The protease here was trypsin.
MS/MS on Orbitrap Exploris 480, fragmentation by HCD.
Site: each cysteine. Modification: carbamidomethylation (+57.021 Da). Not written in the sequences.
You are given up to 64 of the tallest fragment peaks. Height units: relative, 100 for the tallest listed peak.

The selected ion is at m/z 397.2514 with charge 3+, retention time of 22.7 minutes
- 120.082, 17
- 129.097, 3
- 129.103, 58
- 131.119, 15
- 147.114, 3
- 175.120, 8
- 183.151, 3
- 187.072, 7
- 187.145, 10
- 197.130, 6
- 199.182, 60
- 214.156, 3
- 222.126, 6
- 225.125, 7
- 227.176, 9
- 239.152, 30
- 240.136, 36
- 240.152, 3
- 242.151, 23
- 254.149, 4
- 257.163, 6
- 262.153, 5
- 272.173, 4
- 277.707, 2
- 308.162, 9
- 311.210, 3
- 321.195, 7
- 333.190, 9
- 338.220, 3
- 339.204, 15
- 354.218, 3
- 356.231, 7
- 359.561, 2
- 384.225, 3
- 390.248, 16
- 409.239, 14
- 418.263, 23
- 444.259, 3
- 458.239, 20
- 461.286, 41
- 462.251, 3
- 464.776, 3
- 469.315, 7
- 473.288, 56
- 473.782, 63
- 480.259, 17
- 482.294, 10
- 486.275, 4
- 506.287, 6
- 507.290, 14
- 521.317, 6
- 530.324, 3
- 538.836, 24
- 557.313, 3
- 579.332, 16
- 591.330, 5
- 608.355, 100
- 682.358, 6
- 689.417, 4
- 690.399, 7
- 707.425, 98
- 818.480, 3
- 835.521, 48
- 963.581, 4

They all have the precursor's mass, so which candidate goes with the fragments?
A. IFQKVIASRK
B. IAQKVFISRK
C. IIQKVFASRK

(C)
The b and y ions that match come to 4 for A, 3 for B and 12 for C.

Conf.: confident, 99%
Peak labels: y1 147.114, y3 390.248, y4 461.286, y5 608.355, y6 707.425, y6++ 354.218, y7 835.521, y7++ 418.263, y8 963.581, y8++ 482.294, y9++ 538.836, y9+++ 359.561, b2 227.176, y1-H2O 129.103, y4-NH3 444.259, y5-NH3 591.330, y6-H2O 689.417, y6-NH3 690.399, y8-H2O++ 473.288, y8-NH3++ 473.782, y9-NH3++ 530.324, b6-H2O++ 356.231, a2 199.182, internal IQ-CO 214.156, internal IQ 242.151, internal QK 257.163, internal FASR 462.251, internal IQKV 469.315, Imm-F 120.082